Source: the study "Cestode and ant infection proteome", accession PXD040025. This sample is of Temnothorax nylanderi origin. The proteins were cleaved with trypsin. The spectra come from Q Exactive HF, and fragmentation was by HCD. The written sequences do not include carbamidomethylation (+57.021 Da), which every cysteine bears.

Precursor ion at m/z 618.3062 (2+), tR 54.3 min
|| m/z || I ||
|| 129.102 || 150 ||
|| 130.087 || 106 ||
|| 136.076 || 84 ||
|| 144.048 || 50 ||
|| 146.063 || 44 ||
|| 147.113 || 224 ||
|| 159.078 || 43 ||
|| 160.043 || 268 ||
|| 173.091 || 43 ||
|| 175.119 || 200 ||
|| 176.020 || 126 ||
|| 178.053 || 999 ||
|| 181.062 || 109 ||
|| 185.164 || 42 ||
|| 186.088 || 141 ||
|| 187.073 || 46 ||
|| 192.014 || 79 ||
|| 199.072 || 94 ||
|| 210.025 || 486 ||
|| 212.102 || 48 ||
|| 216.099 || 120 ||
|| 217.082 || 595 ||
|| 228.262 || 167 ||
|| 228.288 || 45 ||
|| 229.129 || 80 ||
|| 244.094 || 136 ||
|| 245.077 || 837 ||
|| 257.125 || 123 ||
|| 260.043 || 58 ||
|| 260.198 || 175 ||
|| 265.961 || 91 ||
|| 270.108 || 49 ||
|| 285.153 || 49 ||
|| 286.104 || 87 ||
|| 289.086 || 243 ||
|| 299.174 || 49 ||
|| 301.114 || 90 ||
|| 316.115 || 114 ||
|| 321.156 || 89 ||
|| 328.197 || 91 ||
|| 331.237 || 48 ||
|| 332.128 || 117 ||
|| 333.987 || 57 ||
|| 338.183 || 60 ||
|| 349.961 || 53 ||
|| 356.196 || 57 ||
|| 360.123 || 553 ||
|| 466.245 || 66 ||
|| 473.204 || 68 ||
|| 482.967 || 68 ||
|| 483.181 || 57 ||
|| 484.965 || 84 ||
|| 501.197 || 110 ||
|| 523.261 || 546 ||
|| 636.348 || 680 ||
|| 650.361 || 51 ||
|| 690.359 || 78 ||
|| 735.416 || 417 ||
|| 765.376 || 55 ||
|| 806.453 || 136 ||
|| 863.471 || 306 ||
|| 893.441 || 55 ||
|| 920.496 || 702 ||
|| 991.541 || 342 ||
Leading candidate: DEAGGAVLGQYR
ID confidence: 0.99
Lower-ranked matches: none
Modified residues: none
Elemental formula: C52H82N16O19
Monoisotopic mass: 1234.5942 Da
Precursor mass error: +2.9 ppm
Intensity explained: 49%
Bonds covered: 10 of 11
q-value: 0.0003
Ion assignments: y(1) +R at 175.119 | y(2) +Y at 338.183 | y(3) +Q at 466.245 | y(4) +G at 523.261 | y(5) +L at 636.348 | y(6) +V at 735.416 | y(7) +A at 806.453 | y(8) +G at 863.471 | y(9) +G at 920.496 | y(10) +A at 991.541 | b(2) +DE at 245.077 | b(3) +A at 316.115 | b(6) +GGA at 501.197 | y(2)-NH3 at 321.156 | b(6)-H2O at 483.181 | a(2) at 217.082 | int GQ at 186.088 | int AGGA at 257.125 | int LGQ at 299.174 | Imm-Y at 136.076